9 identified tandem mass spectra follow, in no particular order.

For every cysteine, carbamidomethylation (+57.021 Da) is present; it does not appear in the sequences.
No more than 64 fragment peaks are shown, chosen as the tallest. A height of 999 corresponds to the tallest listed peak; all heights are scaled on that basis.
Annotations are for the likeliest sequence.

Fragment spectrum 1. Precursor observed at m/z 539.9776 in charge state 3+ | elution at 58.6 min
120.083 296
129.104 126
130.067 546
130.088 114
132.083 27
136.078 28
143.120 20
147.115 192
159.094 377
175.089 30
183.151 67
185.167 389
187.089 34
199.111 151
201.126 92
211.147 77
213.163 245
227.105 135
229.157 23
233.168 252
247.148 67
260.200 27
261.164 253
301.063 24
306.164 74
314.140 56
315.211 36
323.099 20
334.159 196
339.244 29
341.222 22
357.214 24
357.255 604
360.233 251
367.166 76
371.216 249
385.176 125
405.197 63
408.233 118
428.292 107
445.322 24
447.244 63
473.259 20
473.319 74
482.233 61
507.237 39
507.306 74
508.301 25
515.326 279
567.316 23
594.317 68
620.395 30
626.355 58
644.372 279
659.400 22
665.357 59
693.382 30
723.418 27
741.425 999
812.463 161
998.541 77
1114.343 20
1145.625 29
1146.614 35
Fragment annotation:
- y1, 147.115
- y2, 260.200
- y3, 357.255
- y4, 428.292
- y5, 515.326
- y6, 644.372
- y7, 741.425
- y7++, 371.216
- y8, 812.463
- y9, 998.541
- y10, 1145.625
- b2, 213.163
- b3, 360.233
- b4, 473.319
- b5, 620.395
- y1-H2O, 129.104
- y1-NH3, 130.088
- y3-H2O, 339.244
- y6-H2O, 626.355
- y7-H2O, 723.418
- a2, 185.167
- a4, 445.322
- internal-PL-CO, 183.151
- internal-PE-CO, 199.111
- internal-PL, 211.147
- internal-PE, 227.105
- internal-FI-CO, 233.168
- internal-VF, 247.148
- internal-FI, 261.164
- internal-FW-CO, 306.164
- internal-PES, 314.140
- internal-FW, 334.159
- internal-APES, 385.176
- internal-FWA, 405.197
- internal-FIF, 408.233
- internal-IFW, 447.244
- internal-PESAP, 482.233
- internal-VFIF, 507.306
- internal-FIFW, 594.317
- immonium F, 120.083
- immonium W, 159.094
Top candidate: LVFIFWAPESAPLK (high)
Precursor mass error: +8.8 ppm
Observed mass: 1616.911 Da

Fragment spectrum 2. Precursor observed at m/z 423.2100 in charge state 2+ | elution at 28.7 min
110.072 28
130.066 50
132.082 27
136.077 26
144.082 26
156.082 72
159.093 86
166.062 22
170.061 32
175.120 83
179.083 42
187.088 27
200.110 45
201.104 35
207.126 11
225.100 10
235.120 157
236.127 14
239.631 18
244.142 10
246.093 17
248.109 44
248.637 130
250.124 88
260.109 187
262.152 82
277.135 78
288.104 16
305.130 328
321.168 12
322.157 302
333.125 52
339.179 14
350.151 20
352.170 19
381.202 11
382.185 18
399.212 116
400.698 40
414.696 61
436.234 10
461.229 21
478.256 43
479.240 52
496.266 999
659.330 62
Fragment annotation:
- y1, 175.120
- y2, 262.152
- y3, 399.212
- y4, 496.266
- y4++, 248.637
- y5, 659.330
- b2, 350.151
- y2-H2O, 244.142
- y3-H2O, 381.202
- y3-NH3, 382.185
- y4-H2O, 478.256
- y4-NH3, 479.240
- y4-H2O++, 239.631
- a2, 322.157
- prec-NH3++, 414.696
- internal-PH-CO, 207.126
- internal-HS, 225.100
- internal-PH, 235.120
- immonium H, 110.072
- immonium Y, 136.077
- immonium W, 159.093
Top candidate: WYPHSR (high)
Precursor mass error: +8.8 ppm
Observed mass: 844.405 Da

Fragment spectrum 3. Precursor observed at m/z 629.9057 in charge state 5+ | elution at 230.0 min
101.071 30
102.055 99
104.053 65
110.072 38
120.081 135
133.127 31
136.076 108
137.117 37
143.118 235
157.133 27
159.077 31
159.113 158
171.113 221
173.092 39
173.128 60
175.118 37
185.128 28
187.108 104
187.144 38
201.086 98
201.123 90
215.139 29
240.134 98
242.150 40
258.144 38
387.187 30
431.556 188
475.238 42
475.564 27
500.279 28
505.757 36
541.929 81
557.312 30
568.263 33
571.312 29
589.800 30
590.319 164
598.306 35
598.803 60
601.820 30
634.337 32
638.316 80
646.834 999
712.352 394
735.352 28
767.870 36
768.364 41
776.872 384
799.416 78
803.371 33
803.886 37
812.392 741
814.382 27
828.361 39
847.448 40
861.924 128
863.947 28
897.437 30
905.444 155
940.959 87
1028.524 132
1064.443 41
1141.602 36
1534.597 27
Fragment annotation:
- y1, 175.118
- y5, 634.337
- y9++, 598.306
- y10++, 646.834
- y10+++, 431.556
- y11+++, 475.238
- y12++, 776.872
- y13++, 812.392
- y13+++, 541.929
- y15++, 905.444
- y16++, 940.959
- b13++, 712.352
- b16++, 861.924
- y9-NH3++, 589.800
- y10-NH3++, 638.316
- y12-H2O++, 767.870
- y12-NH3++, 768.364
- y13-NH3++, 803.886
- internal-VA-CO, 143.118
- internal-AL-CO, 157.133
- internal-AS, 159.077
- internal-SV-CO, 159.113
- internal-VA, 171.113
- internal-AE-CO, 173.092
- internal-LS-CO, 173.128
- internal-AL, 185.128
- internal-SV, 187.108
- internal-AE, 201.086
- internal-LS, 201.123
- internal-VAS-H2O, 240.134
- internal-VAS, 258.144
- internal-SVAE, 387.187
- immonium Q, 101.071
- immonium E, 102.055
- immonium M, 104.053
- immonium H, 110.072
- immonium Y, 136.076
Top candidate: NKVALSECYTVASVAEMPQNYRPHPQR (fairly high)
Precursor mass error: -9.9 ppm
Observed mass: 3144.492 Da

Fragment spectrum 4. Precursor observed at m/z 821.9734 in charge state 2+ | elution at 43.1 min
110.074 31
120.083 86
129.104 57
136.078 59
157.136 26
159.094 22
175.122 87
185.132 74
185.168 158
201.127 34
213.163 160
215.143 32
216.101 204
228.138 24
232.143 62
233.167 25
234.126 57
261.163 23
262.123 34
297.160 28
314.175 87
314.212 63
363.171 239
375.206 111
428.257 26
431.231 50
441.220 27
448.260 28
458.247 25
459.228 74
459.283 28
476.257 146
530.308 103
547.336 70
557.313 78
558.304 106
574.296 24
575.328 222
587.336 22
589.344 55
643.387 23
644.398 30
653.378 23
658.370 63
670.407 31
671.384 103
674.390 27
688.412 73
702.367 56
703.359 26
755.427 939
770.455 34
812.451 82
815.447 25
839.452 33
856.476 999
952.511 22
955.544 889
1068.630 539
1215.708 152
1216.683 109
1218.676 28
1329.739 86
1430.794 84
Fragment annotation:
- y1, 175.122
- y2, 232.143
- y5, 587.336
- y6, 658.370
- y7, 755.427
- y8, 856.476
- y9, 955.544
- y10, 1068.630
- y11, 1215.708
- y12, 1329.739
- y13, 1430.794
- b2, 213.163
- b3, 314.212
- b4, 428.257
- b5, 575.328
- b6, 688.412
- y8-NH3, 839.452
- b5-H2O, 557.313
- b5-NH3, 558.304
- b6-H2O, 670.407
- b6-NH3, 671.384
- b7-NH3, 770.455
- a2, 185.168
- internal-VT, 201.127
- internal-TN, 216.101
- internal-QV, 228.138
- internal-FL-CO, 233.167
- internal-NF-CO, 234.126
- internal-FL, 261.163
- internal-NF, 262.123
- internal-PAQ, 297.160
- internal-TNF, 363.171
- internal-NFL, 375.206
- internal-TNFL, 476.257
- immonium F, 120.083
Top candidate: LVTNFLVTPAQVQGR (high)
Precursor mass error: +7.3 ppm
Observed mass: 1641.932 Da

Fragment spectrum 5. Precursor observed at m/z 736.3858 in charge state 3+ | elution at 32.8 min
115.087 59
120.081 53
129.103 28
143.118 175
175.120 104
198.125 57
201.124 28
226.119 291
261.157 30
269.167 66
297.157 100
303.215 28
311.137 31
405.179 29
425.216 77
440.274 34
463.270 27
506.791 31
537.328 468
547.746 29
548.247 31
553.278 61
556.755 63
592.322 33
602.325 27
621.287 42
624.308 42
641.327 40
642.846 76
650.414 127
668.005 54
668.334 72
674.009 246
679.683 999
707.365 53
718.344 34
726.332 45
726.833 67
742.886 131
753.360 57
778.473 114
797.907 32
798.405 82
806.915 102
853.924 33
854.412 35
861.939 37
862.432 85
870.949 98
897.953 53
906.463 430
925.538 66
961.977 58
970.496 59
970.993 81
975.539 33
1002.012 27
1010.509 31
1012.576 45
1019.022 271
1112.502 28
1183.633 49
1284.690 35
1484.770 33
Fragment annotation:
- y1, 175.120
- y2, 303.215
- y3, 440.274
- y4, 537.328
- y4++, 269.167
- y5, 650.414
- y6, 778.473
- y7, 925.538
- y7++, 463.270
- y8, 1012.576
- y8++, 506.791
- y10, 1183.633
- y10++, 592.322
- y11, 1284.690
- y11++, 642.846
- y12++, 707.365
- y13, 1484.770
- y13++, 742.886
- y14++, 806.915
- y15++, 870.949
- y16++, 906.463
- y17++, 970.496
- y18++, 1019.022
- y18+++, 679.683
- y14-H2O++, 797.907
- y14-NH3++, 798.405
- y15-H2O++, 861.939
- y15-NH3++, 862.432
- y16-NH3++, 897.953
- y17-NH3++, 961.977
- y18-NH3++, 1010.509
- a2, 143.118
- internal-PQ-CO, 198.125
- internal-PQ, 226.119
- internal-PQA, 297.157
- internal-PQAQ, 425.216
- internal-PQAQQ, 553.278
- internal-PQAQQA, 624.308
- immonium F, 120.081
- y17++ M+1, 970.993
Top candidate: GIPQAQQAETGNSFQLPHKR (high)
Precursor mass error: +5.1 ppm
Observed mass: 2206.136 Da

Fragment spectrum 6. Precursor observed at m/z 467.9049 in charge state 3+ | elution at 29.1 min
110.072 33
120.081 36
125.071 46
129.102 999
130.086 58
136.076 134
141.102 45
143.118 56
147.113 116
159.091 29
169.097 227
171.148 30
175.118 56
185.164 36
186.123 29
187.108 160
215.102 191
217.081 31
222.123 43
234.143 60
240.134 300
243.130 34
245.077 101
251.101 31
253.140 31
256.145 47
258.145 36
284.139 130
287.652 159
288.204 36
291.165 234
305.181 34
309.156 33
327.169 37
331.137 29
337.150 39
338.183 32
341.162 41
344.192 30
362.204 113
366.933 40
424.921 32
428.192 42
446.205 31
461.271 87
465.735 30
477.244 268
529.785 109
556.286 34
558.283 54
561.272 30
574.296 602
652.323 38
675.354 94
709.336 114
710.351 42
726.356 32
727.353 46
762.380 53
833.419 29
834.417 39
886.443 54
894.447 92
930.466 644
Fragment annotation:
- y1, 147.113
- y2, 234.143
- y3, 291.165
- y4, 477.244
- y5, 574.296
- y5++, 287.652
- y6, 675.354
- y6++, 338.183
- y7, 762.380
- y8, 833.419
- y9, 930.466
- y9++, 465.735
- y10++, 529.785
- b2, 215.102
- b7, 727.353
- y1-H2O, 129.102
- y1-NH3, 130.086
- y5-H2O, 556.286
- a2, 187.108
- internal-PA-CO, 141.102
- internal-PA, 169.097
- internal-DE-CO, 217.081
- internal-EK-H2O, 240.134
- internal-DE, 245.077
- internal-PW-CO, 256.145
- internal-EK, 258.145
- internal-PW, 284.139
- internal-WGS, 331.137
- internal-PWG, 341.162
- internal-PWGS, 428.192
- immonium W, 159.091
Top candidate: VDEKPASTPWGSK (high)
Precursor mass error: -0.5 ppm
Observed mass: 1400.693 Da

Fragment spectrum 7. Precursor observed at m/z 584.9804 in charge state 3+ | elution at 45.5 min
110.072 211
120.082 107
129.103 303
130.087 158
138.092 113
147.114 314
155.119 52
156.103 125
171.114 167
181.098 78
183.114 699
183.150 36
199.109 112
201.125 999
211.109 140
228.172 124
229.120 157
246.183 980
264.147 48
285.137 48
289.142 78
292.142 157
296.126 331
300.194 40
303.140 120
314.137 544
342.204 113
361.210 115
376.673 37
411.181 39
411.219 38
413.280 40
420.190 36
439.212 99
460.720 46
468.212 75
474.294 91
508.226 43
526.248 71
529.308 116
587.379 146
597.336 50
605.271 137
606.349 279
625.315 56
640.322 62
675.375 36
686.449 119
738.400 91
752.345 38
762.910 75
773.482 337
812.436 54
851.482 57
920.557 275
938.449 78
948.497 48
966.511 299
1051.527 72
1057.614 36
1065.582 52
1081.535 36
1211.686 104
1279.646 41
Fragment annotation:
- y1, 147.114
- y2, 246.183
- y3, 361.210
- y4, 474.294
- y5, 587.379
- y6, 686.449
- y7, 773.482
- y8, 920.557
- y9, 1057.614
- y9++, 529.308
- y11, 1211.686
- y11++, 606.349
- y14++, 762.910
- b2, 229.120
- b12, 1279.646
- b12++, 640.322
- y1-H2O, 129.103
- y1-NH3, 130.087
- y2-H2O, 228.172
- y11-H2O++, 597.336
- b2-H2O, 211.109
- a2, 201.125
- internal-PT-CO, 171.114
- internal-PT-H2O, 181.098
- internal-PT, 199.109
- internal-HF, 285.137
- internal-PGH, 292.142
- internal-PTD-H2O, 296.126
- internal-SVL, 300.194
- internal-PTD, 314.137
- internal-LLD, 342.204
- internal-SVLL, 413.280
- internal-PGHF, 439.212
- internal-PTDPG, 468.212
- internal-PGHFS, 526.248
- internal-PTDPGH, 605.271
- internal-PGHFSV, 625.315
- immonium H, 110.072
- immonium F, 120.082
Top candidate: Q(deam)VPTDPGHFSVLLDVK (high)
Precursor mass error: +5.7 ppm
Observed mass: 1751.919 Da

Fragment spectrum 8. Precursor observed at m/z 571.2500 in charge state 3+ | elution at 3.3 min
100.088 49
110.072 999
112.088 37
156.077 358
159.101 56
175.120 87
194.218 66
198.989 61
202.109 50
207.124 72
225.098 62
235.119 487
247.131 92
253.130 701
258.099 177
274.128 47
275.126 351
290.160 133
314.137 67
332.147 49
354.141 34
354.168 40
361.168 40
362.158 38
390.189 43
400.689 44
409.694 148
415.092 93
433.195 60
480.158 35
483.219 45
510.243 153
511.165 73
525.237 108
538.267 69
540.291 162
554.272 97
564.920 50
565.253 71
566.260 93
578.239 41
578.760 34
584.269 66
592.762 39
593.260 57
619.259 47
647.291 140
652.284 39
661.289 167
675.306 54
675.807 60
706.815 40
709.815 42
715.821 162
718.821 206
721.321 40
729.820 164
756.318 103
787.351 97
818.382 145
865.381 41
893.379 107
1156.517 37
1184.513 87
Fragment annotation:
- y1, 156.077
- y2, 253.130
- y3, 390.189
- y5, 584.269
- y6++, 361.168
- y7, 818.382
- y7++, 409.694
- y11++, 675.306
- y12++, 718.821
- y13++, 787.351
- y13+++, 525.237
- b2, 275.126
- b3, 362.158
- b6, 756.318
- b7, 893.379
- b10, 1184.513
- b10++, 592.762
- b11++, 661.289
- b12++, 729.820
- y2-H2O, 235.119
- y12-H2O++, 709.815
- b11-H2O++, 652.284
- a2, 247.131
- a7, 865.381
- a10, 1156.517
- prec-H2O+++, 564.920
- prec-NH3+++, 565.253
- internal-HS, 225.098
- internal-HGH, 332.147
- internal-SHE, 354.141
- internal-PHGHH, 566.260
- immonium H, 110.072
- b10++ M+1, 593.260
- y11++ M+1, 675.807
Top candidate: HHSHEQHPHGHHPH picked at isotope +1 (fairly high)
Observed mass: 1710.728 Da (M+1 peak)

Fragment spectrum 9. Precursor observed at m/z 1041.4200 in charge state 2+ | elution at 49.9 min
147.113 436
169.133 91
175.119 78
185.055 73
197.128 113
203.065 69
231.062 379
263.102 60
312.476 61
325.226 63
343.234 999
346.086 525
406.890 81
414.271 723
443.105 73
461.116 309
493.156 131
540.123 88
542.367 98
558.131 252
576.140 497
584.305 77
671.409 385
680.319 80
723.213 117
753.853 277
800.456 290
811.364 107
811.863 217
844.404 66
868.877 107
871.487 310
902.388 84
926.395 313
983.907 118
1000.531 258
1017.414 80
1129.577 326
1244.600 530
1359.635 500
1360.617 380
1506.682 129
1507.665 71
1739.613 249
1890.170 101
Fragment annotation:
- y1, 147.113
- y3, 343.234
- y4, 414.271
- y5, 542.367
- y6, 671.409
- y7, 800.456
- y8, 871.487
- y9, 1000.531
- y10, 1129.577
- y11, 1244.600
- y12, 1359.635
- y12++, 680.319
- y13, 1506.682
- y13++, 753.853
- y14++, 811.364
- y15++, 868.877
- y16++, 926.395
- y17++, 983.907
- b2, 231.062
- b3, 346.086
- b4, 461.116
- b5, 576.140
- b6, 723.213
- b15, 1739.613
- y3-H2O, 325.226
- b4-H2O, 443.105
- b5-H2O, 558.131
- a2, 203.065
- internal-PV-CO, 169.133
- internal-PV, 197.128
- internal-DF, 263.102
- internal-DDDF, 493.156
Top candidate: DDDDDFDDEEAEEKAPVK (high)
Precursor mass error: +1.0 ppm
Observed mass: 2080.825 Da

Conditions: Sample from Homo sapiens. Fragmented using HCD.